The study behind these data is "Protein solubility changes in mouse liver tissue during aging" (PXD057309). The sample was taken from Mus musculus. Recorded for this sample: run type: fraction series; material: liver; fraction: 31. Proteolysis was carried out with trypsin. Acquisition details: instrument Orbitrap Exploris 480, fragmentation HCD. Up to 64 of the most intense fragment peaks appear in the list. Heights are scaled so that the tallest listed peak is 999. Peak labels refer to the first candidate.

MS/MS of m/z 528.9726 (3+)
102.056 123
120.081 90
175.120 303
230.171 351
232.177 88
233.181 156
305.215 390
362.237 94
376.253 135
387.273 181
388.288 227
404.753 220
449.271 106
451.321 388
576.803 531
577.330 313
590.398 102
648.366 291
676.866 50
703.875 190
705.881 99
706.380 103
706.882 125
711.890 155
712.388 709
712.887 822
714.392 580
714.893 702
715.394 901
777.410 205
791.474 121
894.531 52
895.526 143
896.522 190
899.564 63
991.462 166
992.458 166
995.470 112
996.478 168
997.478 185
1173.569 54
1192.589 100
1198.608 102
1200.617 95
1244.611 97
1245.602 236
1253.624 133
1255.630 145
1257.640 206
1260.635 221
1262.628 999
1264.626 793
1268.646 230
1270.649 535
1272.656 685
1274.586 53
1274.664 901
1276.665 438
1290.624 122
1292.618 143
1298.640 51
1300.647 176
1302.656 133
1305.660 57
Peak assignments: y1 +K(tmtpro) at 451.321, y4++ +SNR at 404.753, b1 +(tmtpro)-G at 362.237, b2 +S at 449.271, b3 +Q at 577.330, b4 +A at 648.366, b5 +E at 777.410, y2-NH3 at 590.398, y4-NH3 at 791.474, immonium E at 102.056, intact tag at 305.215
Top hit: (tmtpro)-GSQAESNRK(tmtpro) [0.90]
Calculated monoisotopic mass: 1583.8877 Da | Explained intensity: 14% | Cleavages seen: 6 of 8 | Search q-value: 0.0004 | Protein: Long-chain fatty acid transport protein 5 (Slc27a5, Q4LDG0) | Position in protein: 509-517